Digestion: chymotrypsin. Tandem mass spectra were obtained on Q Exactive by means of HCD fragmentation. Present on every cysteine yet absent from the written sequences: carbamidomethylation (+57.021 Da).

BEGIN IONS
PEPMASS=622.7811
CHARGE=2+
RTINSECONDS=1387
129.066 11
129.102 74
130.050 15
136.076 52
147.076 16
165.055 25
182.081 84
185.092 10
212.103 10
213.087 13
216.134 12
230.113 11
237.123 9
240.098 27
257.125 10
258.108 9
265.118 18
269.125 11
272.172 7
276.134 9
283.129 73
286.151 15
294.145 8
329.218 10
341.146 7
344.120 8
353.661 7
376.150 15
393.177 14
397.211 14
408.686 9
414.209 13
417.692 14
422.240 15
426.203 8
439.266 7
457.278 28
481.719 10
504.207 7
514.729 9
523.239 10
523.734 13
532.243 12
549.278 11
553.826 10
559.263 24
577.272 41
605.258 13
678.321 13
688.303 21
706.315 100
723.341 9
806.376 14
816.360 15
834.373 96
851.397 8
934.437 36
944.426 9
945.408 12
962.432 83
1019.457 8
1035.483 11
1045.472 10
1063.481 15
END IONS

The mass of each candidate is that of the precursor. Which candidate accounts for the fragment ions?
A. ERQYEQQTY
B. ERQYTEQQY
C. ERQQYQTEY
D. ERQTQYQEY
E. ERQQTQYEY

Answer: A
Number of matched b and y ions: 13 for A, 7 for B, 6 for C, 7 for D and 6 for E.

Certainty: 0.99
Annotation:
136.076 imm. Y
182.081 y1
212.103 internal QT-H2O
230.113 internal QT
240.098 internal EQ-H2O
257.125 internal QQ
258.108 internal EQ
265.118 y2-H2O
269.125 b2-NH3
283.129 y2
286.151 b2
353.661 b5^2
393.177 y3-H2O
408.686 b6-H2O^2
414.209 b3
417.692 b6^2
481.719 b7^2
523.239 b8-H2O^2
523.734 b8-NH3^2
532.243 b8^2
549.278 a4
559.263 b4-H2O
577.272 b4
678.321 a5
688.303 b5-H2O
706.315 b5
806.376 a6
816.360 b6-H2O
834.373 b6
934.437 a7
944.426 b7-H2O
945.408 b7-NH3
962.432 b7
1035.483 a8
1045.472 b8-H2O
1063.481 b8